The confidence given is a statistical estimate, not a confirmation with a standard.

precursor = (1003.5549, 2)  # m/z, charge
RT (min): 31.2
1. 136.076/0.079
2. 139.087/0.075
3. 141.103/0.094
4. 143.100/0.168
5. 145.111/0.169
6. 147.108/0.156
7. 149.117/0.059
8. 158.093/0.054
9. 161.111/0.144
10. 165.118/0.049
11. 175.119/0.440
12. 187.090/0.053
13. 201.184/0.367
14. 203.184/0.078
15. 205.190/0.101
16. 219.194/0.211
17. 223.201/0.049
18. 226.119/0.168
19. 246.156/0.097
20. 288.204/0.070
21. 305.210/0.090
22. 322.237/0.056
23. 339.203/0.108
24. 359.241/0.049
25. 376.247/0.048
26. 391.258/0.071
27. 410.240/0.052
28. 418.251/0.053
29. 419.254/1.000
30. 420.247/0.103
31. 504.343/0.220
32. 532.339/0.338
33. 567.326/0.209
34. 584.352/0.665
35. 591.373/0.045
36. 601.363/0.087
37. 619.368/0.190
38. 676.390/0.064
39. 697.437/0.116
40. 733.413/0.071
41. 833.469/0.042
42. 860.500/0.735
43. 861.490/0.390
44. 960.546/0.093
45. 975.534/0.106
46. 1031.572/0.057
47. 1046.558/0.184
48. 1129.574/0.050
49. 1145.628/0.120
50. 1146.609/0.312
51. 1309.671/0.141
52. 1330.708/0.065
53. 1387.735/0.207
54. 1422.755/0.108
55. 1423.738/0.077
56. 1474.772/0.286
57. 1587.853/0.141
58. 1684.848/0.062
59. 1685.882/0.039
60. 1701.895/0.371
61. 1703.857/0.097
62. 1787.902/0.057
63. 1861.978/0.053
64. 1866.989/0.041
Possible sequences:
- [+304.2054]-NLSGGQVADYIPQLAR, firm, 99%
PTMs: an iTRAQ 8-plex tag on the N-terminus | Elemental formula: C81[13C]7H144N25[15N]O27 | Calculated mass: 2005.0899 Da | Precursor mass error: +2.6 ppm | Explained intensity: 71% | Cleavages seen: 14 of 15 | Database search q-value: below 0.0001 | Order not shown by the fragments: P12-Q13
What each peak is: immonium Y (136.076); y1-NH3+ (158.093); y1+ (175.119); int PQ (226.119); y2+ (246.156); intact tag (305.210); int IPQ (339.203); y3+ (359.241); a1+ (391.258); int PQLA (410.240); b1+ (419.254); a2+ (504.343); b2+ (532.339); y5-NH3+ (567.326); y5+ (584.352); a3+ (591.373); b3-H2O+ (601.363); b3+ (619.368); b4+ (676.390); y6+ (697.437); b5+ (733.413); y7+ (860.500); b6+ (861.490); b7+ (960.546); y8+ (975.534); b8+ (1031.572); y9+ (1046.558); b9-NH3+ (1129.574); y10+ (1145.628); b9+ (1146.609); b10+ (1309.671); y12+ (1330.708); y13+ (1387.735); b11+ (1422.755); y14+ (1474.772); y15+ (1587.853)

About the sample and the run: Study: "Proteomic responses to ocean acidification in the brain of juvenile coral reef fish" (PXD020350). The sample under study is from Acanthochromis polyacanthus. Digestion of the proteins employed trypsin. Which instrument? Q Exactive HF.